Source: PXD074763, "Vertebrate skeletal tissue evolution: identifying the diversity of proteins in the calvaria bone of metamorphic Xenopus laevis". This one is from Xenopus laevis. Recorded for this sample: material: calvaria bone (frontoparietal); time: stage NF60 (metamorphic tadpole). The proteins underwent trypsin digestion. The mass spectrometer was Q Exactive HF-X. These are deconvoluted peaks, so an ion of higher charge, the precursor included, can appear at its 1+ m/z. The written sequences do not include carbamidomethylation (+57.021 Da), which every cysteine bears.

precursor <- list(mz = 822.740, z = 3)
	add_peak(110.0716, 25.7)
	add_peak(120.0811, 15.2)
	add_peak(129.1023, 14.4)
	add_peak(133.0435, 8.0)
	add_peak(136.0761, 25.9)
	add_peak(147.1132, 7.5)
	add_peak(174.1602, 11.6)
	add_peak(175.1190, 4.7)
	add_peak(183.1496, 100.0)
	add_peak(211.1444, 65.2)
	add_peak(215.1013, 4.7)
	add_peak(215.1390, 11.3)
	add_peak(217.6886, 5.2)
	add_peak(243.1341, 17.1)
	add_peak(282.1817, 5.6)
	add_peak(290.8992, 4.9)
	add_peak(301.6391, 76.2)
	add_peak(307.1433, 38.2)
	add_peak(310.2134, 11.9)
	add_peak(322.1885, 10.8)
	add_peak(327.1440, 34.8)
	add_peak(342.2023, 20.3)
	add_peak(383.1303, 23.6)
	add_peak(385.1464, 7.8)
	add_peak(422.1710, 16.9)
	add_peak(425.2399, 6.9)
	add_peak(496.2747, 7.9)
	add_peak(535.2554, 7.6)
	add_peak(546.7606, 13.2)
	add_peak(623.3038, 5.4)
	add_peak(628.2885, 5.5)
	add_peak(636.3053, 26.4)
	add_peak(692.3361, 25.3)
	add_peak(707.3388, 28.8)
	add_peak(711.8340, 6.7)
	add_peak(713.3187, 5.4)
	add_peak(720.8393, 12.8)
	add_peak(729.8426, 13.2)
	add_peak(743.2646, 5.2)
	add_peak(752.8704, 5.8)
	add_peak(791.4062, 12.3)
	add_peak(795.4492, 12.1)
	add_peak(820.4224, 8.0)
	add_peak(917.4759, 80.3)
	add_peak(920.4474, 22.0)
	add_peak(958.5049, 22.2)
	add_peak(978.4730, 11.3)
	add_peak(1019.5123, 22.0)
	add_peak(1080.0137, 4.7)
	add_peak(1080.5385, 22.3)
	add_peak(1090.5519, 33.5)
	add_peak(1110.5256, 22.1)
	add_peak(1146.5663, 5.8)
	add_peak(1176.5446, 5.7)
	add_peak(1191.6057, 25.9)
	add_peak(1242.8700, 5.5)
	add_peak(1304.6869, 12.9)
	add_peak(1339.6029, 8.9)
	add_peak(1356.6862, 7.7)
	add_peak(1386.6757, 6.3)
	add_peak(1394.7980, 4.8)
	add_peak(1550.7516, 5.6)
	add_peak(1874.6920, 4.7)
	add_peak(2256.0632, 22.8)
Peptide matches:
1. PLVDSSLCHTYLYPIATLDCK	99%
Mods: only the fixed ones | Calculated monoisotopic mass: 2465.1971 Da | Backbone bonds with an ion: 13 of 20 | Precursor neutral mass: 2465.198 Da | Residues whose order the peaks leave open: P1-L2, S5-T10, Y11-L12
Identified fragments: 147.1132 -> y1; 307.1433 -> y2; 422.1710 -> y3; 535.2554 -> y4; 636.3053 -> y5; 707.3388 -> y6; 820.4224 -> y7; 917.4759 -> y8; 1080.5385 -> y9; 1356.6862 -> y11; 2256.0632 -> y19; 211.1444 -> b2; 310.2134 -> b3; 425.2399 -> b4; 1110.5256 -> b10; 1386.6757 -> b12; 129.1023 -> y1-H2O; 546.7606 -> b10-H2O 2+; 628.2885 -> b11-H2O 2+; 183.1496 -> a2; 215.1013 -> int. VD; 215.1390 -> int. TL; 282.1817 -> int. PIA; 110.0716 -> imm H; 133.0435 -> imm C(cam); 136.0761 -> imm Y